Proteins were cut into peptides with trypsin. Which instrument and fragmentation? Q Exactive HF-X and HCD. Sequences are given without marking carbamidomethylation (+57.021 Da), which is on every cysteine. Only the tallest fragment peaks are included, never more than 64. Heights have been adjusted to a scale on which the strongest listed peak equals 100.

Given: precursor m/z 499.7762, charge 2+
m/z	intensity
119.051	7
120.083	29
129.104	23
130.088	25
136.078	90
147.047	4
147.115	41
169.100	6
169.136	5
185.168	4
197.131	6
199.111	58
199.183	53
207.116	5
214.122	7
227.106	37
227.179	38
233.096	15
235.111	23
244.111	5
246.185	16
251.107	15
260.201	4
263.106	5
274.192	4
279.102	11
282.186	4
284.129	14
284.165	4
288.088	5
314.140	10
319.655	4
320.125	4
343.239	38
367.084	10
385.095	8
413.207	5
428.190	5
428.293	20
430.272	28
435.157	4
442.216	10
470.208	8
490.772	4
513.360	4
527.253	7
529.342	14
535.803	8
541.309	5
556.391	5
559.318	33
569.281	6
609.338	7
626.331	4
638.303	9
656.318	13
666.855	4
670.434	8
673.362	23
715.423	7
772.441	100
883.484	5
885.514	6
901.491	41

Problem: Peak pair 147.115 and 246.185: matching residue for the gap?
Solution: Gap: 99.070 | Match: valine (V) | Residue mass: 99.068

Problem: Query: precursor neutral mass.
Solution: Take the m/z, subtract 1.00728, multiply what remains by 2, and you get 997.538 Da.

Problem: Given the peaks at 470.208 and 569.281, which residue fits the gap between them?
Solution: The gap comes to 99.073. The residue that fits is valine (V), residue mass 99.068.

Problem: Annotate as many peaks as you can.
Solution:
y1: 147.115
y2: 246.185
y3: 343.239
y4: 430.272
y5: 529.342
y6: 715.423
y7: 772.441
y8: 901.491
b2: 227.106
b3: 284.129
b4: 470.208
b5: 569.281
b6: 656.318
y1-18: 129.104
y1-17: 130.088
y8-18: 883.484
b6-18: 638.303
a2: 199.111
a4: 442.216
parent-18^2: 490.772
int PV-28: 169.136
int PV: 197.131
int GW: 244.111
int VSP: 284.165

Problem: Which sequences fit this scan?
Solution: PEGWVSPVK
Match confidence: 99%
Alternative assignments: none close

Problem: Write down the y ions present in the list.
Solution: y1, y2, y3, y4, y5, y6, y7 and y8.

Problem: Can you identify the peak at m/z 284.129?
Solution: m/z 284.129 is identified as b3, representing the first 3 residues (PEG), charge 1+.

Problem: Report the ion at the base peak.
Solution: The signal at m/z 772.441 is annotated y7: the last 7 residues (GWVSPVK), charge 1+.